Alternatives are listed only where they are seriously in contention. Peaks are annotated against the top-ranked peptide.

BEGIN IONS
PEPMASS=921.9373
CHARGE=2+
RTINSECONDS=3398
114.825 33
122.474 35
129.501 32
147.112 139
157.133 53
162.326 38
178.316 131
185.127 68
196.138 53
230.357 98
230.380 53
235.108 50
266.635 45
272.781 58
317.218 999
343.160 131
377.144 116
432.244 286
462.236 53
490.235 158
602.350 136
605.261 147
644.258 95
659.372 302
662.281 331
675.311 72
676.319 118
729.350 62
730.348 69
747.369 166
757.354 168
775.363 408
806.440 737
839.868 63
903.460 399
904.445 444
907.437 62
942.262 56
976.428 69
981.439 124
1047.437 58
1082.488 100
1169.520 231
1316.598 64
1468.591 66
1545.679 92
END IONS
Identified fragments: [(1169.520, "y11"), (981.439, "y9"), (1082.488, "y10"), (1545.679, "y14"), (185.127, "b2"), (1316.598, "y12"), (157.133, "a2")]
What it could be:
#1 AILDNFSTSSTTDSVER | strong, 90%
Precursor mass error: -2.3 ppm
Intensity explained: 10%
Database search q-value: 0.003
Precursor neutral mass: 1841.860 Da
Order taken from the database: A1-I2, D4-N5, S9-R17

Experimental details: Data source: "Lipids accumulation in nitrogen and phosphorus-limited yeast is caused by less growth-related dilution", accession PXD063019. Species listed for the study: Yarrowia lipolytica and Rhodotorula toruloides. Sample details: strain: IFO0880; material: cells; method: label-free data-dependent acquisition, Orbitrap Fusion Lumos. Digestion enzyme: trypsin. For these spectra the fragmentation method was HCD.